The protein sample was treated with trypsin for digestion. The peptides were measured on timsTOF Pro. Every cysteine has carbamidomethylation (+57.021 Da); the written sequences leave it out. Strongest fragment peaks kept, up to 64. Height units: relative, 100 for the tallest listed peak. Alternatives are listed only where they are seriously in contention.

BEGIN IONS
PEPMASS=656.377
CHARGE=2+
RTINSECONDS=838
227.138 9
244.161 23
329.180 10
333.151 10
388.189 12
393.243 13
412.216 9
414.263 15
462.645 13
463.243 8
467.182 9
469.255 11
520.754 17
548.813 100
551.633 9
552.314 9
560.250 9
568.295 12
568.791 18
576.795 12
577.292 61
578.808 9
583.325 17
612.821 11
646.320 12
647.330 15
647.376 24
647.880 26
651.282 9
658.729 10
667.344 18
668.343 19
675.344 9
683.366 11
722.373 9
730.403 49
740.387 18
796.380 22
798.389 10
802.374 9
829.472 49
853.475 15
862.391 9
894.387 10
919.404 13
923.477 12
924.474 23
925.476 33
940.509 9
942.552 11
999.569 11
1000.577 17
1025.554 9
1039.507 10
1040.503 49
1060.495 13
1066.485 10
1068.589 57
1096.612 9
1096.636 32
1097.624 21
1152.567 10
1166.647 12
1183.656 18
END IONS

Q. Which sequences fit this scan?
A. KSPGLVQTSGLPK (99%)

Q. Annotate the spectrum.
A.
227.14 y2-NH3
244.16 y2
329.18 int. VQT
414.26 y4
469.26 b10-H2O++
548.81 y11++
583.33 b12++
647.38 p-H2O++
647.88 p-H2O++ isotope
730.40 y7
829.47 y8
942.55 y9
999.57 y10
1068.59 b11
1096.64 y11
1166.65 y12-NH3
1183.66 y12

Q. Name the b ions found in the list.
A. b11 and b12.

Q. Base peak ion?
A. Identity of m/z 548.813: y11++ - the last 11 residues (PGLVQTSGLPK), charge 2+.

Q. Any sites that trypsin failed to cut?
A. Cleavage did not occur after K1; the total is 1.

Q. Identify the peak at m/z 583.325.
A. m/z 583.325: b12++, the first 12 residues (KSPGLVQTSGLP), charge 2+.